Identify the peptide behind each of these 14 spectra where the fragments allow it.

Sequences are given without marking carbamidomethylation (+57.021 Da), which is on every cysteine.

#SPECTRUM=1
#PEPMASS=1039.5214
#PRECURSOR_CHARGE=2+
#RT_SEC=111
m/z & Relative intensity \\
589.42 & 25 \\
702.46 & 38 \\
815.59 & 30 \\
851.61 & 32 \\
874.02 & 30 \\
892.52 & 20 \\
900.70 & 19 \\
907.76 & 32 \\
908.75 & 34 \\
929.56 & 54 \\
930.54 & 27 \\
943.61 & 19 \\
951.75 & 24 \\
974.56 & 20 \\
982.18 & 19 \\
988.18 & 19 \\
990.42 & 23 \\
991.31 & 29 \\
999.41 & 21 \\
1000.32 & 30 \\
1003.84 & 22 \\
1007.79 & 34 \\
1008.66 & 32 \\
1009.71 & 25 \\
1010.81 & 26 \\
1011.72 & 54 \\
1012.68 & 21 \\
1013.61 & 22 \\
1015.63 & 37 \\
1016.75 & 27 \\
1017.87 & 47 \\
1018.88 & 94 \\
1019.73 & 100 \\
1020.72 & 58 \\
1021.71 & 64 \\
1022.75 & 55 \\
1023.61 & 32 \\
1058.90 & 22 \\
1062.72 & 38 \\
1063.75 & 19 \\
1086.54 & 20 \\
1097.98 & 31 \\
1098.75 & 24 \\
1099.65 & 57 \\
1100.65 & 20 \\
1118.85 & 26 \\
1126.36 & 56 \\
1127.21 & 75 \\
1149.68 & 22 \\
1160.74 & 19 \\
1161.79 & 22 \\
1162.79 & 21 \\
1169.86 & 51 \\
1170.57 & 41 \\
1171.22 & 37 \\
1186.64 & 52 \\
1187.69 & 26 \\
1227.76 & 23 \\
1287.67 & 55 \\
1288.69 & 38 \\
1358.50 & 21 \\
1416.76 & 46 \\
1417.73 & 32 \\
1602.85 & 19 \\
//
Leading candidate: VN[+0.9840]NFWETSGLNILETLAR [50%]; or VNN[+0.9840]FWETSGLNILETLAR [45%]
Localization is not certain.
Peak annotations for the leading candidate:
y(5)	589.42
y(6)	702.46
y(7)	815.59
b(7)	892.52
y(8)	929.56
y(8) isotope	930.54
y(10)	1099.65
y(10) isotope	1100.65
y(11)	1186.64
y(11) isotope	1187.69
y(12)	1287.67
y(12) isotope	1288.69
y(13)	1416.76
y(13) isotope	1417.73
y(14)	1602.85

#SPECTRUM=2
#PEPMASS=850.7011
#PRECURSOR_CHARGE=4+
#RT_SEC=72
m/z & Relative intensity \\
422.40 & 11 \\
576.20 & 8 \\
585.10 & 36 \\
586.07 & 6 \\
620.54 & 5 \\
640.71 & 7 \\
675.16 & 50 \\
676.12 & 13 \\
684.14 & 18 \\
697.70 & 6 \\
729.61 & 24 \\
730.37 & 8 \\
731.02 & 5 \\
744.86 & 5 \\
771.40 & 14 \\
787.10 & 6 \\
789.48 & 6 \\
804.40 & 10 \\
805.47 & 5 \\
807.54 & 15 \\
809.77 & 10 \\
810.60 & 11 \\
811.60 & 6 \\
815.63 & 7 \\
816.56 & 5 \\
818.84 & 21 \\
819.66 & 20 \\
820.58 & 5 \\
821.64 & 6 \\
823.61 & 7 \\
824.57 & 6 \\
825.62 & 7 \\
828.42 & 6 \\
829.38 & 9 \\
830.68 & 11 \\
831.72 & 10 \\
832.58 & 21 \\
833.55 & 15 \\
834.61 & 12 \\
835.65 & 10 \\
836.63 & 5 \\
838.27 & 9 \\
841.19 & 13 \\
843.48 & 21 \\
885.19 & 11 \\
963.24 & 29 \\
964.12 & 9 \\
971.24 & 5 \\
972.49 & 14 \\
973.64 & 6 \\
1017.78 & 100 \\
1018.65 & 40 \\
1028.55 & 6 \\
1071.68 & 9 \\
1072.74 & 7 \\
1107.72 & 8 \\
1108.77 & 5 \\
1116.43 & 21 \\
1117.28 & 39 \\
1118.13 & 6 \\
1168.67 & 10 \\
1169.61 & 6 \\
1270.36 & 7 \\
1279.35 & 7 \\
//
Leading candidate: KRPEQPALATFAM[+15.9949]PDVPPAPTPVEPAVSVATAK [30%]
Peak annotations:
y(9)^2	422.40
y(6)	576.20
y(12)^2	585.10
b(11)^2	620.54
y(7)	675.16
y(7) isotope	676.12
y(14)^2	684.14
b(13)^2	729.61
b(7)-H2O	789.48
b(7) or y(17)-H2O^2	807.54
y(9)	843.48
b(16)^2	885.19
y(20)-H2O^2	963.24
y(10)	972.49
y(10) isotope	973.64
b(19)^2	1017.78
y(11)	1071.68
y(11) isotope	1072.74
b(21)^2	1116.43
y(12)	1168.67
y(12) isotope	1169.61
b(24)^2	1279.35

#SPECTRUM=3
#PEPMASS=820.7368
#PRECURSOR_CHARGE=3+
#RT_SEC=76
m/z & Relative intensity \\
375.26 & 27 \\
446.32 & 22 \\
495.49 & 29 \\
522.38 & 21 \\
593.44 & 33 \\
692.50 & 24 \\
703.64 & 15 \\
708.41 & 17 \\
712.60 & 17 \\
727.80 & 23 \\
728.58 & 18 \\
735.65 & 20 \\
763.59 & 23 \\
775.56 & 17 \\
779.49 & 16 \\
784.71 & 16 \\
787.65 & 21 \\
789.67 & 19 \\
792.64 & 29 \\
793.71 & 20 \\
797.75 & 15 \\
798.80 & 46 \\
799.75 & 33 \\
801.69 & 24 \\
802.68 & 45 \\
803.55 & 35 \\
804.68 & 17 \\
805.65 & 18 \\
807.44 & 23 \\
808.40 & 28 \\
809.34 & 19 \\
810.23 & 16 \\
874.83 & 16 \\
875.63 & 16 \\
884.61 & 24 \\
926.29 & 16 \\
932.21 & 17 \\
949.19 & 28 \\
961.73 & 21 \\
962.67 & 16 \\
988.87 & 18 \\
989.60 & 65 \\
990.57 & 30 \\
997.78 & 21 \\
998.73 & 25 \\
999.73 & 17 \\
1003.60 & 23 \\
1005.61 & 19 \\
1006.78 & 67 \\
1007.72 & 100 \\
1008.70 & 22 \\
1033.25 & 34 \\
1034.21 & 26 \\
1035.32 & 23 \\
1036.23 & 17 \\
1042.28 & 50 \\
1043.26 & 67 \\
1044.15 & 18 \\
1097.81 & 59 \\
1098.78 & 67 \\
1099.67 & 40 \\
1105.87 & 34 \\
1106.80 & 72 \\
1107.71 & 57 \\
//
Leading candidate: no peptide assigned

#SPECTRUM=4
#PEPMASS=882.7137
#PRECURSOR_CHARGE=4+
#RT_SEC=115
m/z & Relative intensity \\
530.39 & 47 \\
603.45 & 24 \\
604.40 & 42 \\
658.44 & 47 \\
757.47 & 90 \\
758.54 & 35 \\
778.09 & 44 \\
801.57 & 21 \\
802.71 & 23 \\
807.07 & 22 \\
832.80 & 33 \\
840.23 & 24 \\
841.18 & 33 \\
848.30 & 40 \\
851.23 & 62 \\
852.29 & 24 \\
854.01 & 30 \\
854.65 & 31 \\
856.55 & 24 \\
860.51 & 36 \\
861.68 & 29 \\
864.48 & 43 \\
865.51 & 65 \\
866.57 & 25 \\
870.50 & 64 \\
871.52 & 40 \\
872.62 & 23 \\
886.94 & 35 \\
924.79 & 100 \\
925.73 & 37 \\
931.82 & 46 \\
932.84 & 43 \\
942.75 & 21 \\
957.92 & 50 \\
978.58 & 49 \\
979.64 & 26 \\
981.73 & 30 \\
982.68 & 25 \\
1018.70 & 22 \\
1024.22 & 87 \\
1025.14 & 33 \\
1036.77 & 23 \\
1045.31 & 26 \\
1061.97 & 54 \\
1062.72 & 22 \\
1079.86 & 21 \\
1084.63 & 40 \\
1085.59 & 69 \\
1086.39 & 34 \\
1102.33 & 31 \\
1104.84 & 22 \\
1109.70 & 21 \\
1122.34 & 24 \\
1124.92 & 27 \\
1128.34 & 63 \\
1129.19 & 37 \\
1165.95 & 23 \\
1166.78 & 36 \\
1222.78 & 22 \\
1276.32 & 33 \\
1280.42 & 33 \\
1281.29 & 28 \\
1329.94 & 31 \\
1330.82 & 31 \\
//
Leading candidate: AIAHALDNTAPAVDGIDSDLQNKIDVIVQALAGAK [90%]
Mods: none | Formula: C153H255N43O52 | Stretches of unproven order: A1-A10, P11-D19, L20-Q21, L31-K35
Peak annotations:
y(6)	530.39
y(7)	658.44
y(8)	757.47
y(8) isotope	758.54
b(23)^3	778.09
y(16)^2	841.18
b(25)^3	854.01
y(9)	870.50
y(9) isotope	871.52
b(19)^2 or b(27)^3	924.79
b(10)	978.58
b(10) isotope	979.64
b(30)^3	1024.22
b(21)^2	1045.31
y(11)	1084.63
b(22)^2	1102.33
b(23)^2	1165.95
b(24)^2	1222.78
b(25)^2	1280.42
b(26)^2	1329.94

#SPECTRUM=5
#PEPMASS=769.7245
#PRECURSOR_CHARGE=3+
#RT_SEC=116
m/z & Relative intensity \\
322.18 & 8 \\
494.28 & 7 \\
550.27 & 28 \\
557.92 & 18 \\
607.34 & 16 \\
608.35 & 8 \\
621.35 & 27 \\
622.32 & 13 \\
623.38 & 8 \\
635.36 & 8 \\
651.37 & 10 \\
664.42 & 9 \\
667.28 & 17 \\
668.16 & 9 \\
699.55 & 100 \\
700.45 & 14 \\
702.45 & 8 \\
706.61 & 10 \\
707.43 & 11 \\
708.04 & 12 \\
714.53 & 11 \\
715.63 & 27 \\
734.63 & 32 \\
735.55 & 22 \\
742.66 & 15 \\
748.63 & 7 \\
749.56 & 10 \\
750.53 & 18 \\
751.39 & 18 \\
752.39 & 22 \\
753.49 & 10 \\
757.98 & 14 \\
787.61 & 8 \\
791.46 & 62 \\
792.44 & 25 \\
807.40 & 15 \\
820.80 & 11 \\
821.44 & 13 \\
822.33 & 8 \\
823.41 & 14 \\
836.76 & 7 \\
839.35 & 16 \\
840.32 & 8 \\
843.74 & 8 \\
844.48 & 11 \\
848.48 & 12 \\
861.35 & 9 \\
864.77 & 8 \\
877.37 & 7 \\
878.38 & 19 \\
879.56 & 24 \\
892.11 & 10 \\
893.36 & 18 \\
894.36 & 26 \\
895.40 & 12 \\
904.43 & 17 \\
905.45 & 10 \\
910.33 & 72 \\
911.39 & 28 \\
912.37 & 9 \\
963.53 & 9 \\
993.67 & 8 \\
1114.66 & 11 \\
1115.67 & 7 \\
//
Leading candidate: M[+31.9898]FENITAAPADPILGLADLFR [80%]
Peak annotations:
y(2)	322.18
y(4)	550.27
y(10)^2	557.92
y(5)	621.35
y(5) isotope	622.32
b(5)	667.28
b(5) isotope	668.16
y(13)^2	699.55
b(13)^2	702.45
y(14)^2 or y(6)	734.63
b(15)^2	787.61
y(7)	791.46
y(7) isotope	792.44
y(16)^2 or b(7)-H2O	821.44
b(7)	839.35
b(7) isotope	840.32
y(17)^2	877.37
b(17)^2	879.56
b(8)-NH3	893.36
y(8)	904.43
y(8) isotope	905.45
b(8)	910.33
b(8) isotope	911.39
b(19)^2	993.67
y(10)	1114.66
y(10) isotope	1115.67

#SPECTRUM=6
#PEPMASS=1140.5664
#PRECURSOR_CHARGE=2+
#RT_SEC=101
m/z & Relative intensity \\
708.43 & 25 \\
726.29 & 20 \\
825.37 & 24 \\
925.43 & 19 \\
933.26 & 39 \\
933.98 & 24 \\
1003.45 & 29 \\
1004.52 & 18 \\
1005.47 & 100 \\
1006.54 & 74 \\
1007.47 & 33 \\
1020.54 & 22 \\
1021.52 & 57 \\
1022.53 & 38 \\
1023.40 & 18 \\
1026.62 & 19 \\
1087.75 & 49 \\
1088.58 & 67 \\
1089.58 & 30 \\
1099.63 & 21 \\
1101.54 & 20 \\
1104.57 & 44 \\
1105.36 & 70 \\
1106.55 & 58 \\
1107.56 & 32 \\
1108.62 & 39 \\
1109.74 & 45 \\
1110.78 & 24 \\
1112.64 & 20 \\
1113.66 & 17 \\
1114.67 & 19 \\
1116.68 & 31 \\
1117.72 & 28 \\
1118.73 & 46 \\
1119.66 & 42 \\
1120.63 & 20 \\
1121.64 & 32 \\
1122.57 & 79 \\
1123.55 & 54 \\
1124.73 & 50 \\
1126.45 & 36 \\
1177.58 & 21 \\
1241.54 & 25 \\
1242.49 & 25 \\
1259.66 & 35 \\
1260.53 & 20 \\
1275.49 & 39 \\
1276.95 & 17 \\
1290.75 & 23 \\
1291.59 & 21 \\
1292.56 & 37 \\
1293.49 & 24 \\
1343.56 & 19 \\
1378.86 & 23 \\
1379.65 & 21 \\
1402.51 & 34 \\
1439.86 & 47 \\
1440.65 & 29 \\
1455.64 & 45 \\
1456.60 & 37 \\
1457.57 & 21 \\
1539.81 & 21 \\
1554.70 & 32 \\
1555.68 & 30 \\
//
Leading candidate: LDVSPDVVFDATP[+15.9949]SLFTLDGR [35%]
Peak annotations:
y(6) or b(7)-H2O	708.43
b(7)	726.29
b(8)	825.37
y(9)-H2O	1003.45
y(9)	1021.52
y(9) isotope	1022.53
y(19)^2	1026.62
y(10)	1122.57
y(10) isotope	1123.55
b(12)-H2O	1241.54
b(12)	1259.66
b(12) isotope	1260.53
y(13)	1455.64
y(13) isotope	1456.60
y(14)	1554.70
y(14) isotope	1555.68

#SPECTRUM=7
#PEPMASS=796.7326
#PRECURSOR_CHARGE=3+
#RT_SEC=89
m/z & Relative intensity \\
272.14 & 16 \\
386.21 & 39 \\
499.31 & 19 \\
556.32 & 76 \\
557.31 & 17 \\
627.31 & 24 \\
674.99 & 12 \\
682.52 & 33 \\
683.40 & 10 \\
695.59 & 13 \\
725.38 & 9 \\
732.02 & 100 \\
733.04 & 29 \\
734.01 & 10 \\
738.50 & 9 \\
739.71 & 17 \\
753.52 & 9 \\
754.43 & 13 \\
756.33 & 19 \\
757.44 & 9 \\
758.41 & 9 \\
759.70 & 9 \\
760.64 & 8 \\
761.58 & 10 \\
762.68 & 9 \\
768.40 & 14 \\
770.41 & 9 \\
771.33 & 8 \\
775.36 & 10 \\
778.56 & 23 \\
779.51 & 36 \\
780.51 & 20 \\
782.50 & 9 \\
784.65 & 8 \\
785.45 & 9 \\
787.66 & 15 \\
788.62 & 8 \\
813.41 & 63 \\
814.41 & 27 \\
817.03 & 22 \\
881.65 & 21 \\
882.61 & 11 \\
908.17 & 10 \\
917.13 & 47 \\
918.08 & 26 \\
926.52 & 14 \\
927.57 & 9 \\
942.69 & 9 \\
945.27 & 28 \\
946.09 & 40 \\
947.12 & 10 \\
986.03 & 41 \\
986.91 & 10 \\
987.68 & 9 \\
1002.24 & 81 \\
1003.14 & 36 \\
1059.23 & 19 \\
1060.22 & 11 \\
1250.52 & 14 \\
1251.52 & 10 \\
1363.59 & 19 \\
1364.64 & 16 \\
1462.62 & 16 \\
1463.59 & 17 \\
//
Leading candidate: unidentified

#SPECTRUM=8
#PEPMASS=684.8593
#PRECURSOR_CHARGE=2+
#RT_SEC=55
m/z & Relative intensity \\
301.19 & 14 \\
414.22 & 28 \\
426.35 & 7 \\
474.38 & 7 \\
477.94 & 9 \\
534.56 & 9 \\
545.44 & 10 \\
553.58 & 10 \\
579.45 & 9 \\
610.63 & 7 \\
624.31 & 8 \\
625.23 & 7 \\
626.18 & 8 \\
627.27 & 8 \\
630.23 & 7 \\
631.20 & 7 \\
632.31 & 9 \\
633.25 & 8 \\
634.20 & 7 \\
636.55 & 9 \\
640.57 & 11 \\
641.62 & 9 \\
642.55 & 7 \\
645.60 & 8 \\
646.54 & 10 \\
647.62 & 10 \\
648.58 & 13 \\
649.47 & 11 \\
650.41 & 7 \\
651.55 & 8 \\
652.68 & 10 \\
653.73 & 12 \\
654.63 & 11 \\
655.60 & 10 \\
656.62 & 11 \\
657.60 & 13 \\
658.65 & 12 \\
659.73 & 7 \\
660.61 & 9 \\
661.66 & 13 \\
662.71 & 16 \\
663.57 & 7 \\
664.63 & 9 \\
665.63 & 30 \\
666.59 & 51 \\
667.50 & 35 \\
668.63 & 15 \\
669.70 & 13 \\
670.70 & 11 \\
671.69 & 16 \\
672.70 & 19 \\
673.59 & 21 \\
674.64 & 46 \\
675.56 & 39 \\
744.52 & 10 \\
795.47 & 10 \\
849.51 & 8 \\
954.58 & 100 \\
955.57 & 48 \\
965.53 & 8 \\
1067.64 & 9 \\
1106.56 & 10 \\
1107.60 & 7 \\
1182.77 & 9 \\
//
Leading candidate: NADLPLAQAAIDR at M+1 [90%]
Mods: none | Formula: C58H98N18O20 | Stretches of unproven order: N1-A2, P5-L6, I11-R13
Peak annotations:
b(3)	301.19
b(4)	414.22
y(4)	474.38
y(9)^2	477.94
y(10)^2	534.56
y(5)	545.44
b(6)	624.31
y(6)	673.59
y(7)	744.52
y(9)	954.58
y(9) isotope	955.57
b(10)	965.53
y(10)	1067.64
y(11)	1182.77

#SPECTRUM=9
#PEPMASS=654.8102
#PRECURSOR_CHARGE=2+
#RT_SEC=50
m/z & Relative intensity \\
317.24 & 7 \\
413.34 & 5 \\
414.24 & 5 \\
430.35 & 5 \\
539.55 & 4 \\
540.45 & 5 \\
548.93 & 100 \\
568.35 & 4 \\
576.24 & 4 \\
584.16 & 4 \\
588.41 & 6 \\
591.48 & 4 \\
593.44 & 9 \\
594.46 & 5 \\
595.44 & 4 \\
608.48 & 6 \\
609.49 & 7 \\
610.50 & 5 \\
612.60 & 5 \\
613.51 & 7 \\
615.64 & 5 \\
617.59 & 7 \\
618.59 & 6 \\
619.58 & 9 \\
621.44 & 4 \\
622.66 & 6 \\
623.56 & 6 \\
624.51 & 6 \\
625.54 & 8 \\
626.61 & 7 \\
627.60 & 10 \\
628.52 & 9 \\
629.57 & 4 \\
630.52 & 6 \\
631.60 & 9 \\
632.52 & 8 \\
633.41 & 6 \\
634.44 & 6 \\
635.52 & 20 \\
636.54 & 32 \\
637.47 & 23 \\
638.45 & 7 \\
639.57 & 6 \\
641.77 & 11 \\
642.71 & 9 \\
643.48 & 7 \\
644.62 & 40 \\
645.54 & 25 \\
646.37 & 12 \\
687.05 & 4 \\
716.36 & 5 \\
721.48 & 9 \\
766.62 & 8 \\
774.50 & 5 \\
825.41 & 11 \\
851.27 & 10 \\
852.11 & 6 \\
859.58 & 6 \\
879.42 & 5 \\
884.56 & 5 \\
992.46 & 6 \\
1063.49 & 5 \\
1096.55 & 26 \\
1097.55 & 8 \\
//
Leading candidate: [+26.0157]-DAPDYQYLAAR [85%]
Mods: an acetaldehyde adduct on the N-terminus | Stretches of unproven order: D1-A2, P3-D4, A10-R11
Peak annotations:
y(3)	317.24
y(4)-NH3	413.34
y(4)	430.35
y(9)^2	548.93
b(5)	588.41
y(5)	593.44
b(6)	716.36
y(6)	721.48
b(7)	879.42
y(7)	884.56
b(8)	992.46
b(9)	1063.49
y(9)	1096.55
y(9) isotope	1097.55

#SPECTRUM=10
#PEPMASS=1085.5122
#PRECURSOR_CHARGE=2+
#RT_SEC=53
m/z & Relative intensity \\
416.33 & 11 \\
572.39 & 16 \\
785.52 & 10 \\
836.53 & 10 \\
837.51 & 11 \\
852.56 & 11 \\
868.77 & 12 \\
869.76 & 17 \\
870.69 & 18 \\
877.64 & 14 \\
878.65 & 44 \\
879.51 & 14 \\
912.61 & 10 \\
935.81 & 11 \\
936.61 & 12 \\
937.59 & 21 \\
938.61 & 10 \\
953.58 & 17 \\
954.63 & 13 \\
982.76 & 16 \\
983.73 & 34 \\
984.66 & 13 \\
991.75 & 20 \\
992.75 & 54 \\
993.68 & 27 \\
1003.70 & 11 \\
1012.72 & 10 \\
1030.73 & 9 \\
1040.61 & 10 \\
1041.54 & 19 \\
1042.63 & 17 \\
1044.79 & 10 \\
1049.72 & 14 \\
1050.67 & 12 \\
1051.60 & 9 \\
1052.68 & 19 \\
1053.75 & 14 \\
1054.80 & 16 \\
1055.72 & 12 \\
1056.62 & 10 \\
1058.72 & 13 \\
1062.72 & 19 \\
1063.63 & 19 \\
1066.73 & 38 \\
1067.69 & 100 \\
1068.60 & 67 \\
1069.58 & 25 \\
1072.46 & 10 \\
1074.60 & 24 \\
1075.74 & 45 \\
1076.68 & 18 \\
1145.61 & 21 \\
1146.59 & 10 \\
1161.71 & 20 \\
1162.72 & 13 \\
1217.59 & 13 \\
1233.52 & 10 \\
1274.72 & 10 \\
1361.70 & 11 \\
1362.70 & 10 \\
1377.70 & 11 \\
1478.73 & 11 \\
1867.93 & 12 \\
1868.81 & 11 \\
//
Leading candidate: no reliable match

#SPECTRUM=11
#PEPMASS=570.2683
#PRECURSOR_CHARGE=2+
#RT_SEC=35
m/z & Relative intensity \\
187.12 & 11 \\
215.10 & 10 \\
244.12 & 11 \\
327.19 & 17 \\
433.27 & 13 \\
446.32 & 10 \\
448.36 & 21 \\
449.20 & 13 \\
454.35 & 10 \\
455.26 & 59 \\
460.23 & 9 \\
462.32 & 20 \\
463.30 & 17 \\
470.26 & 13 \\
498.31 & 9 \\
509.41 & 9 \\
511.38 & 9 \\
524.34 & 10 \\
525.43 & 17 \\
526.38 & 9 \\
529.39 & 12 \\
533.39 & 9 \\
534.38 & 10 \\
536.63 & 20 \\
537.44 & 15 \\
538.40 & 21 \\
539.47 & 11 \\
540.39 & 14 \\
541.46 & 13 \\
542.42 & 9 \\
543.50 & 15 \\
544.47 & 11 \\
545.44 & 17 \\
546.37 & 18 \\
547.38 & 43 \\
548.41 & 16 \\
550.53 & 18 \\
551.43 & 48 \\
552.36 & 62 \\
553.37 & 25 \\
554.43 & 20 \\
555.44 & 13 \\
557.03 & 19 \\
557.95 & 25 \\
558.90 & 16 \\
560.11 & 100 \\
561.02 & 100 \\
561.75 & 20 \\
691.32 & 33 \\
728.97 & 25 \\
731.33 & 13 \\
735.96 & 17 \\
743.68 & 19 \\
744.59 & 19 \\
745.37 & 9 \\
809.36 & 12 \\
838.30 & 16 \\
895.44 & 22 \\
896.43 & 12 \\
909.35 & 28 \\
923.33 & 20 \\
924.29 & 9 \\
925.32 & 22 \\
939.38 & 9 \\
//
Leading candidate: TIAM[+31.9898]GSSDGLR [40%]
Peak annotations:
a(2)	187.12
b(2)	215.10
y(3)-H2O	327.19
y(4)	460.23
y(5)	547.38
y(5) isotope	548.41
y(7)	691.32
y(9)	925.32

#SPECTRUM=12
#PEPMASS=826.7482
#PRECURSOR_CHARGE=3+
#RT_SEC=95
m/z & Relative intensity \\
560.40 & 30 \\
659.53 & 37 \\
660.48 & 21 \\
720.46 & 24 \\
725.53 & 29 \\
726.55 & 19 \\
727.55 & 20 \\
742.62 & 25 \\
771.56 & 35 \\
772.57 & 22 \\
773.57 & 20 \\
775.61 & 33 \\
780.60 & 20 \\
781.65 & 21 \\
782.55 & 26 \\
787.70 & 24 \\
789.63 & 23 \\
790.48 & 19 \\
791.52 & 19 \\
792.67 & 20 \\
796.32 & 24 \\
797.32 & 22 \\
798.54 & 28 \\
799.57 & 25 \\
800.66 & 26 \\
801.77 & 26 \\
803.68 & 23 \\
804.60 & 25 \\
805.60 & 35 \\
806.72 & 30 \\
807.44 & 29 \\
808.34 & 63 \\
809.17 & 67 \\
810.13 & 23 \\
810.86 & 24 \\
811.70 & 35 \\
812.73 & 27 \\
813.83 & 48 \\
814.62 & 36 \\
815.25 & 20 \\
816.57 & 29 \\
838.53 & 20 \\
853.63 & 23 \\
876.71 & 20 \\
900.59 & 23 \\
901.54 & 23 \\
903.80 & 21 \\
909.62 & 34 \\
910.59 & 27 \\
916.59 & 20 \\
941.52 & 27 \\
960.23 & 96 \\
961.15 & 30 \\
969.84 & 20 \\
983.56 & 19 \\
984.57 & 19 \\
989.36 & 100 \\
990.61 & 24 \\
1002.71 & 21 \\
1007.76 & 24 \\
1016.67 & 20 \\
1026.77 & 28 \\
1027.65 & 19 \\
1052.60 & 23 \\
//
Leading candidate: not identified

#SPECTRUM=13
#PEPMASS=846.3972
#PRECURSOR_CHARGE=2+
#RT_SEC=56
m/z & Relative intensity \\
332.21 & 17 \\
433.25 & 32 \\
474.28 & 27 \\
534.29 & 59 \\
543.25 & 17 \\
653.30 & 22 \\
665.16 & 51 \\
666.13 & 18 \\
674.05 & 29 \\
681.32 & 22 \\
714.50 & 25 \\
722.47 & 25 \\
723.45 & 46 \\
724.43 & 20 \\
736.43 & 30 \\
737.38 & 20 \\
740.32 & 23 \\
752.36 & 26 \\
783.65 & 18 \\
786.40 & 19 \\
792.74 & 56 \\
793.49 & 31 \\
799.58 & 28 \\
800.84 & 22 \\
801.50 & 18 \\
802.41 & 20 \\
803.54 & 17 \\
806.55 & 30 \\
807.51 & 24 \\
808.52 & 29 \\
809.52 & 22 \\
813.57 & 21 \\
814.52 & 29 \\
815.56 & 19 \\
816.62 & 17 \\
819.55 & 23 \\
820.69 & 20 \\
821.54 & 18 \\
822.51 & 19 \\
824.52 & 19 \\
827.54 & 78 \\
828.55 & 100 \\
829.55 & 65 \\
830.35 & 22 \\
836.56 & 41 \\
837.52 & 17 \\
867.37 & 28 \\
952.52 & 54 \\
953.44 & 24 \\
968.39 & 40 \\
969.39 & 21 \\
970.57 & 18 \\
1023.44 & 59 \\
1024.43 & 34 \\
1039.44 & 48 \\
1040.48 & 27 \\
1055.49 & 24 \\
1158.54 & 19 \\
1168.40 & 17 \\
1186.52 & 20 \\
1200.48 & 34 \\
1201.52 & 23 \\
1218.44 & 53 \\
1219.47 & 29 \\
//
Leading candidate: none found

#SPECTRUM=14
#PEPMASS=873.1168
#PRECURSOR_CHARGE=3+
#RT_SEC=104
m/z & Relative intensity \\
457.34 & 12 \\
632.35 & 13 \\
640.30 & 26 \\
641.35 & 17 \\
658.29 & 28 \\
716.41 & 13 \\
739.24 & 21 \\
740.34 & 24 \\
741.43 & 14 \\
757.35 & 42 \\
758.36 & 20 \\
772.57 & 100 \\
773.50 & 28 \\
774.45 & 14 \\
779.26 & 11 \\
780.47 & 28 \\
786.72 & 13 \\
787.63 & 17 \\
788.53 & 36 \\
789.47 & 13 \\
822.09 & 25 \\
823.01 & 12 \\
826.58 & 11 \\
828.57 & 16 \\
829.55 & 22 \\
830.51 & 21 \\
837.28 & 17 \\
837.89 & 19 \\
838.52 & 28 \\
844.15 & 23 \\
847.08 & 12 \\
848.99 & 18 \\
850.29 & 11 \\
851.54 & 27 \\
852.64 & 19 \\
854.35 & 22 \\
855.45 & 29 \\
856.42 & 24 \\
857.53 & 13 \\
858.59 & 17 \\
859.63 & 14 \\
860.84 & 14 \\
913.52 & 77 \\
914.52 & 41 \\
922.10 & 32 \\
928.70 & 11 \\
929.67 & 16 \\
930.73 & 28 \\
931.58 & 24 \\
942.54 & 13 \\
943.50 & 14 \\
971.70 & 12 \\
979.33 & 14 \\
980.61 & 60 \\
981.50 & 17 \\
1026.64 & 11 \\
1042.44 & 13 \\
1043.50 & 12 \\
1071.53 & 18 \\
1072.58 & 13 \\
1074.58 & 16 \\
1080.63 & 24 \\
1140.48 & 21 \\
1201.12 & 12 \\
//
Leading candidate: none found

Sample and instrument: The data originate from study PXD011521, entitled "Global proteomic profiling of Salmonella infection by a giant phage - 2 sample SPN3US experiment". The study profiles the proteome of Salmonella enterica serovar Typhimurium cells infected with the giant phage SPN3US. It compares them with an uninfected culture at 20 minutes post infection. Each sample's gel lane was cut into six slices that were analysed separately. The proteins underwent trypsin digestion. Analysis was carried out on LTQ Orbitrap Velos. Low-resolution MS/MS; allow 0.5 m/z on fragment masses.